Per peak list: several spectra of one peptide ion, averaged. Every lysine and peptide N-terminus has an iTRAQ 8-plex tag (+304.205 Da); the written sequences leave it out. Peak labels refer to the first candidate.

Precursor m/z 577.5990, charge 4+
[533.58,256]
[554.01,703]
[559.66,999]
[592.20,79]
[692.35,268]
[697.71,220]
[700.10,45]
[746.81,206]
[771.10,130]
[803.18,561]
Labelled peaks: 554.01 (y8²⁺) | 803.18 (y13²⁺) | 592.20 (b9-H2O²⁺) | 692.35 (b11-H2O²⁺)
ID: DIVAQIVSASIAGDIVK (confidence 60%)

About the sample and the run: The sample material stems from Arabidopsis thaliana. The data were collected using CID fragmentation. Expect fragment mass errors of up to 0.5 m/z.